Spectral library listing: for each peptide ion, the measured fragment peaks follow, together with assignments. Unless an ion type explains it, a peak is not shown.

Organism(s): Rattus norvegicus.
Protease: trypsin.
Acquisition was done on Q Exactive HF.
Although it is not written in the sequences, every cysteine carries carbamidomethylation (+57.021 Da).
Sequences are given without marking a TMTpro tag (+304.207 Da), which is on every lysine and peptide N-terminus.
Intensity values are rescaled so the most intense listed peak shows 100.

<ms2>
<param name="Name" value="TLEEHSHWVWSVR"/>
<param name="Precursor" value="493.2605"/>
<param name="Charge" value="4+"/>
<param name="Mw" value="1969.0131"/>
<mz>110.0713 112.0870 158.0924 159.0918 175.1190 257.1589 305.2147 343.2090 361.2189 378.2676 406.2625 519.3466 530.2707 630.3799 646.3672 648.3876 777.4322</mz>
<relInt>100 6 10 85 41 9 24 22 22 6 32 17 6 8 8 26 9</relInt>
<ion>"imm(H)" "imm(R-NH3)" "y1-NH3" "imm(W)" "y1" "y2-NH3" "tag ion" "y3-H2O" "y3" "a1" "b1" "b2" "y4-NH3" "b3-H2O" "y5" "b3" "b4"</ion>
</ms2>
Reliability: 0.99

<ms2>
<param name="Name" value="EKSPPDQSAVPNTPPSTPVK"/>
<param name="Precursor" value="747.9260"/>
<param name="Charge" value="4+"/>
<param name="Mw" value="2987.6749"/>
<mz>195.1126 212.1028 216.0976 264.1344 282.1447 295.1399 305.2141 313.1505 383.1924 434.2567 451.3197 550.3882 596.2688 647.4411 730.4770 835.5212 866.5590 925.5959 932.5732 935.5802 953.5907 1011.6160 1029.6259 1112.6628 1130.6732 1262.7238 1341.7720 1362.7870 1390.7823 1449.8206 1459.8030 1477.8141 1520.8563 1530.8398 1548.8508 1619.9244 1629.9056 1647.9189 1859.0138 1960.0640</mz>
<relInt>2 12 3 2 3 5 2 13 5 2 17 6 2 57 3 6 5 2 21 3 20 4 71 2 2 30 4 2 15 4 19 37 16 27 100 14 5 92 4 2</relInt>
<ion>"internal PP" "internal PN" "internal QS" "internal SPP-H2O" "internal SPP" "internal PNT-H2O" "tag ion" "internal PNT" "internal TPPS" "b1" "y1" "y2" "internal PPDQSA" "y3" "y4-H2O" "y5" "b2" "a3" "y6" "b3-H2O" "b3" "y7-H2O" "y7" "y8-H2O" "y8" "b6" "y10" "a7" "b7" "a8" "b8-H2O" "b8" "a9" "b9-H2O" "b9" "a10" "b10-H2O" "b10" "b12" "b13"</ion>
</ms2>
Reliability: 0.99